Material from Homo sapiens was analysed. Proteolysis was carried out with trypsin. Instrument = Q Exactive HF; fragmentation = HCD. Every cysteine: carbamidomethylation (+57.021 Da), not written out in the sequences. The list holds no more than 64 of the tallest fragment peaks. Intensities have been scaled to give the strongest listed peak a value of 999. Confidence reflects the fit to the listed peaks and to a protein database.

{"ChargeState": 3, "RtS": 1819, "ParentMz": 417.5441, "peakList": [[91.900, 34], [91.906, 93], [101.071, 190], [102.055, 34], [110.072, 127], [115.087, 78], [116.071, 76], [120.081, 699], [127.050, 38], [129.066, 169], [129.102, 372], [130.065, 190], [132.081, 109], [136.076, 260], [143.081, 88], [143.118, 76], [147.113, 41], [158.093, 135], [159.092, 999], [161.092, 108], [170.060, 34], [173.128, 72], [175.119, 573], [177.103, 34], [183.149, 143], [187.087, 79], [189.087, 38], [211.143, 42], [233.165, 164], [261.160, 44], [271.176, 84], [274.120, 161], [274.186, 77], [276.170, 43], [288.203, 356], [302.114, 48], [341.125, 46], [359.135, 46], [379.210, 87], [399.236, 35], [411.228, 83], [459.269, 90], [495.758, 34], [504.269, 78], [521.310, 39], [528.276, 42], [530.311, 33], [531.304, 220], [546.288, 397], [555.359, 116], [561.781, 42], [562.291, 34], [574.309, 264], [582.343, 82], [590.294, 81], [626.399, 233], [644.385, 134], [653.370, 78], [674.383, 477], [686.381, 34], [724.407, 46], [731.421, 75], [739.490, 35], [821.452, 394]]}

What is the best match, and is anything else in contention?
AGDWFKEELR [high]

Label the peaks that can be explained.
m/z 175.119: y1
m/z 288.203: y2
m/z 546.288: y4
m/z 674.383: y5
m/z 821.452: y6
m/z 411.228: y6 2+
m/z 504.269: y7 2+
m/z 561.781: y8 2+
m/z 590.294: y9 2+
m/z 129.066: b2
m/z 158.093: y1-NH3
m/z 271.176: y2-NH3
m/z 399.236: y3-H2O
m/z 528.276: y4-H2O
m/z 495.758: y7-NH3 2+
m/z 101.071: a2
m/z 274.120: int(DW-CO)
m/z 276.170: int(FK)
m/z 302.114: int(DW)
m/z 359.135: int(GDW)
m/z 102.055: E immonium
m/z 120.081: F immonium
m/z 159.092: W immonium

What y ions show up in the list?
y1, y2, y4, y5, y6, y7, y8 and y9.

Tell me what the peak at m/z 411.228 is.
The m/z 411.228 peak is y6 2+, meaning the last 6 residues (FKEELR), charge 2+.

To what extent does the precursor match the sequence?
Taking 417.5437 as the calculated m/z, the error equals +1.1 ppm.

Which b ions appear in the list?
b2.